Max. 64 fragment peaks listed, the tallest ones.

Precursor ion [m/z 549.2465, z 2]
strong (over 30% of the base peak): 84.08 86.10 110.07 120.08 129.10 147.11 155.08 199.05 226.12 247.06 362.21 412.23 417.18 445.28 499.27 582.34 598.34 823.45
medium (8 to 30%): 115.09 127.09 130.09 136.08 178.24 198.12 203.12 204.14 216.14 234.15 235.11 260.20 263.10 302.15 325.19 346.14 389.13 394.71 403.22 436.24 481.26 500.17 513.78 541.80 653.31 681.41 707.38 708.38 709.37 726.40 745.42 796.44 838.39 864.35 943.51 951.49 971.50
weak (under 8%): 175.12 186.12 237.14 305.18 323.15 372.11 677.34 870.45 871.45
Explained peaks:
- y1 +K, 147.11
- y2 +S, 234.15
- y3 +A, 305.18
- y4 +G, 362.21
- y5 +H, 499.27
- y6 +V, 598.34
- y7 +Q, 726.40
- y8 +P, 823.45
- y8++, 412.23
- b3 +C[+39.9949]MP, 372.11
- b4 +Q, 500.17
- b8, 864.35
- y1-H2O, 129.10
- y1-NH3, 130.09
- y2-H2O, 216.14
- y5-H2O, 481.26
- y7-H2O, 708.38
- y7-NH3, 709.37
- y8-H2O++, 403.22
- a2, 247.06
- PQV internal, 325.19
- immonium K-NH3, 84.08
- immonium H, 110.07
Call: C[+39.9949]MPQVHGASK
Probability correct: 75%

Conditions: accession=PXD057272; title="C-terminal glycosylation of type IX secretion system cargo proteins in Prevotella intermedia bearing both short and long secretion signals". Sample origin: Prevotella intermedia ATCC 25611 = DSM 20706. Sample details: strain: ATCC 25611; medium: brain-heart infusion and tryptic soy broth with hemin, vitamin K and cysteine; time: 24 h growth. Protease for the digest: trypsin. Acquisition instrument: Orbitrap Fusion Lumos.